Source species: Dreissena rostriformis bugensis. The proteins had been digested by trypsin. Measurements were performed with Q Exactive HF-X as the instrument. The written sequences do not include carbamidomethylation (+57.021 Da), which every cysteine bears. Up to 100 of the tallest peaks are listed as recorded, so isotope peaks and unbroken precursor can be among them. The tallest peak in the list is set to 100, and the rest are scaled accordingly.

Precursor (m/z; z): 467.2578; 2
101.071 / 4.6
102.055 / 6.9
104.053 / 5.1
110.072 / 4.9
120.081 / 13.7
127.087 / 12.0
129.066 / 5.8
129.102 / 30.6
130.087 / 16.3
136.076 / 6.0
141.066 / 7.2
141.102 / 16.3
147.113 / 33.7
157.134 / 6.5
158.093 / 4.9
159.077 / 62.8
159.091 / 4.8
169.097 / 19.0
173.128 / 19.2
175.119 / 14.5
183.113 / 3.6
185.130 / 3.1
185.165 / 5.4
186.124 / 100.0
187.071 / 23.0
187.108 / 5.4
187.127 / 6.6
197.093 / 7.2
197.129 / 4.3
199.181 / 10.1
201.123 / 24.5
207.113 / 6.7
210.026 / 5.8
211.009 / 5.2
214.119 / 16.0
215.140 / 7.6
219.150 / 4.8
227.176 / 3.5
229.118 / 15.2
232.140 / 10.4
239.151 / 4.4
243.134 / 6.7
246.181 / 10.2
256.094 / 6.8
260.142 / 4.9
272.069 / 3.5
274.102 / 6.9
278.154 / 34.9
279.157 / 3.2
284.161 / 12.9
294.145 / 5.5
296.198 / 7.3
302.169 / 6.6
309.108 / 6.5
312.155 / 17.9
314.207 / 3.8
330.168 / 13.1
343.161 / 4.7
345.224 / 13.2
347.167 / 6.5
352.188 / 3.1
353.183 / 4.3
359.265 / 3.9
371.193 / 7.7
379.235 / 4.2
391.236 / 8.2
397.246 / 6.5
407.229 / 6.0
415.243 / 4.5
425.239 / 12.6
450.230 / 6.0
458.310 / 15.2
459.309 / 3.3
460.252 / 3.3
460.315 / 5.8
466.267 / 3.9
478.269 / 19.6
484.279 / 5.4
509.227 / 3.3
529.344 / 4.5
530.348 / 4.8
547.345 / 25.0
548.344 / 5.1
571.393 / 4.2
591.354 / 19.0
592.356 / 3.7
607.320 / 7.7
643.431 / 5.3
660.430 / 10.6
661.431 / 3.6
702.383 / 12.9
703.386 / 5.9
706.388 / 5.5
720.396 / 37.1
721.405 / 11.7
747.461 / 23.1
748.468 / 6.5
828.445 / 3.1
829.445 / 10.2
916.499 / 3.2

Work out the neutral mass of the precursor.
932.501 Da, calculated as (m/z − 1.00728) × 2.

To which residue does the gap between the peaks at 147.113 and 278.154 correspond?
The peaks are 131.041 apart, matching methionine (M) with residue mass 131.040.

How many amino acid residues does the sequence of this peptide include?
8 residues.

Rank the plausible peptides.
NVELSIMK
Certainty: 99%
Alternative assignments: none in contention

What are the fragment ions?
186.12 = a2+ | 720.40 = y6+ | 278.15 = y2+ | 147.11 = y1+ | 129.10 = y1-H2O+ | 478.27 = y4+ | 591.35 = y5+ | 312.16 = ELS-H2O internal | 130.09 = y1-NH3+ | 214.12 = b2+ | 330.17 = ELS internal | 702.38 = y6-H2O+ | 721.41 = y6+ iso1 | 391.24 = y3+ | 296.20 = LSI-H2O internal | 197.09 = b2-NH3+ | 102.06 = imm(E) | 187.13 = a2+ iso1 | 703.39 = y6-H2O+ iso1 | 104.05 = imm(M) | 260.14 = y2-H2O+ | 343.16 = b3+ | 314.21 = LSI internal | 592.36 = y5+ iso1 | 279.16 = y2+ iso1 | 352.19 = y6-NH3++

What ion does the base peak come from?
m/z 186.124 is due to a2+, that is, the first 2 residues (NV), charge 1+, minus CO.